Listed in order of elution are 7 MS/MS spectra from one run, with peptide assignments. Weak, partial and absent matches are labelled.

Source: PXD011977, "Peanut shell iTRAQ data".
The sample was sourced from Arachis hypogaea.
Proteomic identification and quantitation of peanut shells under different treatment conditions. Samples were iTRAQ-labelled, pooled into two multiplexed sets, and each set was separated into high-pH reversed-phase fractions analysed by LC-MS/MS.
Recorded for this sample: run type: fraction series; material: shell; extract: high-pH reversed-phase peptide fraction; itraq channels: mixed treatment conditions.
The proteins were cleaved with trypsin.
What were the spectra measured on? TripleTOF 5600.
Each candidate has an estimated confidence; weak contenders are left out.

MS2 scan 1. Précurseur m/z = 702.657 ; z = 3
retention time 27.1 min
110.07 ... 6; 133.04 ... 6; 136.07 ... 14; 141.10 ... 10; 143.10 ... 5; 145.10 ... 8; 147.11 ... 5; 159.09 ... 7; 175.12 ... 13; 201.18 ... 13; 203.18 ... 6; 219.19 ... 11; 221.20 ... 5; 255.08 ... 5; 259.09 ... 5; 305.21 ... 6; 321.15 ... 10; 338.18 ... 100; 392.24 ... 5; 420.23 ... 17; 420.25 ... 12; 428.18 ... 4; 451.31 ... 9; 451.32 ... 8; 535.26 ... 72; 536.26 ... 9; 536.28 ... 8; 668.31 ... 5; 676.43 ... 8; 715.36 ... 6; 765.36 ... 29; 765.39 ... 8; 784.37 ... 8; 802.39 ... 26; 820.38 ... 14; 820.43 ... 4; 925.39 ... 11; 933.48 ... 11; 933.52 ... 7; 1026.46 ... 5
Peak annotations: y_1 175.12, y_2 338.18, y_6 668.31, y_7 765.36, y_8 925.39, b_1 420.23, b_2 535.26, b_6 933.48, y_2-NH3 321.15, b_4-H2O 715.36, b_5-H2O 802.39, a_1 392.24, imm. Y 136.07, cleaved tag 305.21
Shortlist:
* (+304.21)-DDPTSLFTC(+57.02)PAGSN(+0.98)YR | 0.99
Calculated mass: 2104.9678 Da

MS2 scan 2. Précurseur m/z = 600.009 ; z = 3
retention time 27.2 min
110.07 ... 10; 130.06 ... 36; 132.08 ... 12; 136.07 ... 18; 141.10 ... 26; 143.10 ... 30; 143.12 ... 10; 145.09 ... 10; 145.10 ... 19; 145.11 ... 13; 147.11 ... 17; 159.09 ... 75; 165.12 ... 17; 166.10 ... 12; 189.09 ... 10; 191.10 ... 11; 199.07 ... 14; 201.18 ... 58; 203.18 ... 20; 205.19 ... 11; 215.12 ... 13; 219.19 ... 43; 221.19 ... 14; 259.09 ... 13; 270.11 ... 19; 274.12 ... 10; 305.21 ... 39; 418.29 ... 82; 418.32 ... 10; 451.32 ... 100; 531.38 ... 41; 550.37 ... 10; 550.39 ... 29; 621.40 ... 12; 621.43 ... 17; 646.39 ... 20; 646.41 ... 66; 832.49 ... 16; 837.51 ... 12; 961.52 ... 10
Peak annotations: y_1 451.32, y_2 550.39, y_3 621.43, b_1 418.29, b_2 531.38, b_3 646.41, b_4 832.49, b_5 961.52, imm. W 159.09, cleaved tag 305.21
Shortlist:
* (+304.21)-IIDWENTAVK(+304.21) via the M+1 peak | 0.45
* (+304.21)-IIDWEN(+0.98)TAVK(+304.21) | 0.45
The 1 Da shift has two readings: isotope or deamidation.

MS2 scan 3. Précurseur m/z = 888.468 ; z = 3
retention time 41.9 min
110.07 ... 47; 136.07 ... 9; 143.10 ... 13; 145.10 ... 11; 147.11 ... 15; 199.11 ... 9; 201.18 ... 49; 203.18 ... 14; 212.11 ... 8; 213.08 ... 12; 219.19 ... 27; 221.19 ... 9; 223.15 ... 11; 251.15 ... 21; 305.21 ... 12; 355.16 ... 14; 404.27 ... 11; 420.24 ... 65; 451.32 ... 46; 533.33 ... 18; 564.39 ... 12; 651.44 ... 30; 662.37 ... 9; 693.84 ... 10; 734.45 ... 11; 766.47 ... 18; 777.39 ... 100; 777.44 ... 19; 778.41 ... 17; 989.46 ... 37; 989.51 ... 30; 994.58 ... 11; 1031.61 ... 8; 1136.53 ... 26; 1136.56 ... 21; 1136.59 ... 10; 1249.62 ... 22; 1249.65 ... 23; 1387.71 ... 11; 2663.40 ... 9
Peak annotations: y_1 451.32, y_2 564.39, y_3 651.44, y_4 766.47, y_6 994.58, b_1 420.24, b_2 533.33, b_3 662.37, b_4 777.39, b_6 989.46, b_7 1136.53, b_8 1249.62, b_9++ 693.84, imm. H 110.07, cleaved tag 305.21
Shortlist:
* (+304.21)-DIEDPDFIHIGIDIN(+0.98)SIK(+304.21) | 0.99
Calculated mass: 2662.4315 Da
Species: Arachis hypogaea

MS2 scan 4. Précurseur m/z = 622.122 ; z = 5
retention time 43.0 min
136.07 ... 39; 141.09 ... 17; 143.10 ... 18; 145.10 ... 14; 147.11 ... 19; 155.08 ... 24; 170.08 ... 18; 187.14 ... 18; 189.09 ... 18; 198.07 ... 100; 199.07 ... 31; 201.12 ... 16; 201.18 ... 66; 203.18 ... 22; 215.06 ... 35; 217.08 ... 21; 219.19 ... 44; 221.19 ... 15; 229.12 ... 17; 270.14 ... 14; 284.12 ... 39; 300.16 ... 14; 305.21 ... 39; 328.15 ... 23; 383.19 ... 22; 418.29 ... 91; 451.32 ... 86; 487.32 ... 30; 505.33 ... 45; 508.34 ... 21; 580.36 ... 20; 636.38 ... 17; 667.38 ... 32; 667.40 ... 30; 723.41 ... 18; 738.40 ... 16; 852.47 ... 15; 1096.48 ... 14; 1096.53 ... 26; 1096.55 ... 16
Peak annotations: y_1 451.32, y_2 580.36, y_3 667.40, b_1 418.29, b_2 505.33, b_3 636.38, b_4 723.41, b_7 1096.53, b_2-H2O 487.32, int LN(+0.98)GP 383.19, imm. Y 136.07
Shortlist:
* (+304.21)-ISMSEEDLLN(+0.98)GPGEVYSVTLSEK(+304.21) | 0.55
* (+304.21)-ISMSEEDLLNGPGEVYSVTLSEK(+304.21) via the M+1 peak | 0.35
The 1 Da shift has two readings: isotope or deamidation.

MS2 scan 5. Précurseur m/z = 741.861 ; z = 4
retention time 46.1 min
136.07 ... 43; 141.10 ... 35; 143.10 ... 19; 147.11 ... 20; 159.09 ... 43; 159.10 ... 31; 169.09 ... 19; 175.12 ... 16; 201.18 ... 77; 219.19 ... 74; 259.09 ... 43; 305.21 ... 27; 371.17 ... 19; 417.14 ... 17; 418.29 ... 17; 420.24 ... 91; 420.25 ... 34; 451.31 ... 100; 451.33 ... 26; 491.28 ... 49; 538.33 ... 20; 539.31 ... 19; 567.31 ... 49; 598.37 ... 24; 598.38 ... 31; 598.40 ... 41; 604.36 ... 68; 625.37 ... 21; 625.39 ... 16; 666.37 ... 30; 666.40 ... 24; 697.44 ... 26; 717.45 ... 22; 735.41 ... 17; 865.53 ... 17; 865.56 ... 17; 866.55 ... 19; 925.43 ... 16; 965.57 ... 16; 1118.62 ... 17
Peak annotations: y_1 451.31, y_2 598.38, y_3 697.44, y_5 865.53, b_1 420.24, b_2 567.31, b_3 666.37, b_6 925.43, a_2 539.31, imm. W 159.09, cleaved tag 305.21
Shortlist:
* (+304.21)-DFVSN(+0.98)GVDGIWNDMNEPAVFK(+304.21) via the M+1 peak | 0.35
* (+304.21)-DFVSN(+0.98)GVDGIWN(+0.98)DMNEPAVFK(+304.21) | 0.25
* (+304.21)-DFVSN(+0.98)GVDGIWNDMN(+0.98)EPAVFK(+304.21) | 0.25
Species: Arachis hypogaea

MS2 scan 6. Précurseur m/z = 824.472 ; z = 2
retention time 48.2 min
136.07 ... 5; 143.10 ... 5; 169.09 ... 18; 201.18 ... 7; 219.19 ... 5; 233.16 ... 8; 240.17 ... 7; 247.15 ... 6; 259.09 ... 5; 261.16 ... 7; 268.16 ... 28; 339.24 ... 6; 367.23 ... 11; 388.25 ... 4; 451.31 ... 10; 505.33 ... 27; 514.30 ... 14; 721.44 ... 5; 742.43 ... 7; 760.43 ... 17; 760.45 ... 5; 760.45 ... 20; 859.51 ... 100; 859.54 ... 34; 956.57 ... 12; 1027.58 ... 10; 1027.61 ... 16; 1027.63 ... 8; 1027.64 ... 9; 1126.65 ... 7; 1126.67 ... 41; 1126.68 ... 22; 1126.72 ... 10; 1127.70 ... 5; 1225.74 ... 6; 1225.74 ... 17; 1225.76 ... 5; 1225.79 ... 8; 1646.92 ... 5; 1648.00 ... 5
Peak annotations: b_2 505.33, b_5 760.45, b_6 859.51, b_7 956.57, b_8 1027.61, b_9 1126.68, b_10 1225.74, b_5-H2O 742.43, int FL-CO 233.16, int VF 247.15, int FL 261.16, int AVP 268.16, int VPAV 367.23, int PAVVF 514.30
Shortlist:
* (+304.21)-TVPSAVPAVVFLSG | 0.99
Calculated mass: 1646.9550 Da

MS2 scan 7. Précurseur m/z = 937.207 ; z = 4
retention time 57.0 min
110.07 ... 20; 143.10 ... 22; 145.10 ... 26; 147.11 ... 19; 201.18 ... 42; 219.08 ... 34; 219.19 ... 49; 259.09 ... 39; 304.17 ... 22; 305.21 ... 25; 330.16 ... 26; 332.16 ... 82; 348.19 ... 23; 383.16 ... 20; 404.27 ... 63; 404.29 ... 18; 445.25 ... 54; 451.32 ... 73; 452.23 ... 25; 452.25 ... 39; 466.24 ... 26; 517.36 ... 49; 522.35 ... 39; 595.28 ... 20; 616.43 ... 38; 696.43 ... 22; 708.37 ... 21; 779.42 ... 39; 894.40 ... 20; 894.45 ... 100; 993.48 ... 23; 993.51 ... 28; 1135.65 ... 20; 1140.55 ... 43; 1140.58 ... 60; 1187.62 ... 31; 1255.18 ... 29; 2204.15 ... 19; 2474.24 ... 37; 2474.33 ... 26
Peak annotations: y_4 466.24, y_5 595.28, y_6 708.37, y_7 779.42, y_8 894.45, y_9 993.51, y_10 1140.58, b_1 452.25, b_21-H2O 2474.24, int SIF 348.19
Shortlist:
* (+304.21)-M(+15.99)PVLGMGTSVENRPSNETLASIFVDAIEAGYR via the M+1 peak | 0.25
* (+304.21)-M(+15.99)PVLGMGTSVENRPSN(+0.98)ETLASIFVDAIEAGYR | 0.20
* (+304.21)-M(+15.99)PVLGMGTSVEN(+0.98)RPSNETLASIFVDAIEAGYR | 0.20
* (+304.21)-M(+15.99)PVLGMGTSVENR(+0.98)PSNETLASIFVDAIEAGYR | 0.15